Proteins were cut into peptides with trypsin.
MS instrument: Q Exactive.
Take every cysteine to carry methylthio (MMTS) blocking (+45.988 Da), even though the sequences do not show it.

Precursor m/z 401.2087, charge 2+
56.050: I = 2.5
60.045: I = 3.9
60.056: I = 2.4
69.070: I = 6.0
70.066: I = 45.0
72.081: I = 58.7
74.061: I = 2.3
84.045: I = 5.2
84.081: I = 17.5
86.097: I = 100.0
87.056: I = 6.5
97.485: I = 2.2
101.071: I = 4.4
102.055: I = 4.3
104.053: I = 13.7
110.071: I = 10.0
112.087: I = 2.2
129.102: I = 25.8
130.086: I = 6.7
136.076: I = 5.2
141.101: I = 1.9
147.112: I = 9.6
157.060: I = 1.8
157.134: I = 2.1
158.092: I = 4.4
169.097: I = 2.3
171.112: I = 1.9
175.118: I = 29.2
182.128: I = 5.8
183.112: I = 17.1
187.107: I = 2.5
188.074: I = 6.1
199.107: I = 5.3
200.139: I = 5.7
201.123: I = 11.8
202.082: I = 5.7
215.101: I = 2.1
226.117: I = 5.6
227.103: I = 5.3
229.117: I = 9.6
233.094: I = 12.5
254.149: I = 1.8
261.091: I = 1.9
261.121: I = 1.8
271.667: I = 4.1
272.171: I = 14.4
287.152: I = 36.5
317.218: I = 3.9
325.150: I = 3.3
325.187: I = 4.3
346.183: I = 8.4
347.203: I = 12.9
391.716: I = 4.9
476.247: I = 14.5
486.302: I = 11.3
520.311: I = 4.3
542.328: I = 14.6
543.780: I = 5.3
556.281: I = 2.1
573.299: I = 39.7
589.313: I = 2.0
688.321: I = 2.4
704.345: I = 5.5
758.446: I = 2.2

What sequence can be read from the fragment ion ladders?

The neutral mass is 800.403 Da for the 2+ precursor at m/z 401.2087.

The y ions, taken from the C-terminus, build up from water plus a proton (19.018):
y1 175.118: +156.100 = R
y3 347.203: +172.085 = maybe A + T; order not shown
y4 476.247: +129.044 = E
y5 573.299: +97.052 = P
y6 688.321: +115.022 = D
From the last y ion up to MH+: 113.09 = L/I

Combined: LDPE{172.085}R. These steps give only the mass of each gap. Mass does not tell L from I, so L stands for either.

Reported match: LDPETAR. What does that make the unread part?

TA accounts for the 172.085 gap (calc. 172.085).
The peptide's calculated mass is 800.403 Da.

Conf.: near certain, 98%
Annotated peaks: imm(P) 70.07, imm(T) 74.06, imm(E-H2O) 84.05, imm(L/I) 86.10, imm(E) 102.06, imm(R-NH3) 112.09, y1-NH3 158.09, y1 175.12, int(PE-CO) 199.11, a2 201.12, int(PE) 227.10, b2 229.12, y5²⁺ 287.15, y3 347.20, y4 476.25, y5 573.30, y6 688.32